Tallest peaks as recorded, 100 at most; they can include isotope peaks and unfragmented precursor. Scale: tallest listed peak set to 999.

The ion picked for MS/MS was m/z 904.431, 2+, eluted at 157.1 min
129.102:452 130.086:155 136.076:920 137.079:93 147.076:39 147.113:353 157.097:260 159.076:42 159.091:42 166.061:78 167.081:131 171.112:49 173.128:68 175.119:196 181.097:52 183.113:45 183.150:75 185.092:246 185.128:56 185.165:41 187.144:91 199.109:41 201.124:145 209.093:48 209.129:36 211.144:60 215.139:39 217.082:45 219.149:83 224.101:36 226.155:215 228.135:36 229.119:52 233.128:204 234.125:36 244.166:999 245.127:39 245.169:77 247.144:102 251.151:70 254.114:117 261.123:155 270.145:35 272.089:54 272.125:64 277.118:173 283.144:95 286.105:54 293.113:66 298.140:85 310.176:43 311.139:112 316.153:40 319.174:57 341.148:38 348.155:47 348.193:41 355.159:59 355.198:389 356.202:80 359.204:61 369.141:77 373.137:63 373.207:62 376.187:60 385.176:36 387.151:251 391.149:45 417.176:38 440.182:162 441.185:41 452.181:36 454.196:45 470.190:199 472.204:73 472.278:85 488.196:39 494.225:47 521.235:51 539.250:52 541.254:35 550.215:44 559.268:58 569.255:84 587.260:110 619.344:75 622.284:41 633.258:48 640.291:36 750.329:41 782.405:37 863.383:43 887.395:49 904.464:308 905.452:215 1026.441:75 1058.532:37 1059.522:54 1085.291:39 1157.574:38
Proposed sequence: YPSSDTVFEYFVEPK (prob. 99%)
Chemical formula: C86H118N16O27 | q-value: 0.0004 | Taxon: Chlamydomonas reinhardtii | Observed mass: 1806.847 Da
Peak labels: y1-H2O+ (129.102), y1-NH3+ (130.086), imm. Y (136.076), imm. Y iso1 (137.079), y1+ (147.113), y2-H2O+ (226.155), a2+ (233.128), y2+ (244.166), y2+ iso1 (245.169), int. PSS-H2O (254.114), b2+ (261.123), int. PSS (272.125), int. DTV-H2O (298.140), int. DTV (316.153), b3+ (348.155), int. TVF (348.193), y3-H2O+ (355.198), y3-H2O+ iso1 (356.202), y3+ (373.207), int. VFE (376.187), int. PSSD (387.151), int. SSDT (391.149), b4-H2O+ (417.176), int. FEY (440.182), int. FEY iso1 (441.185), y4+ (472.278), int. PSSDT (488.196), int. VFEY (539.250), b5+ (550.215), y5+ (619.344), b7+ (750.329), y6+ (782.405), b9+ (1026.441)

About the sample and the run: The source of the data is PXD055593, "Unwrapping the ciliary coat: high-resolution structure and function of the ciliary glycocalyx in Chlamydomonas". The sample was taken from Chlamydomonas reinhardtii. Sample conditions: strain: M32; genotype: wild type; material: isolated cilia. The sample was digested using trypsin. How were the spectra acquired? On Q Exactive HF, using HCD.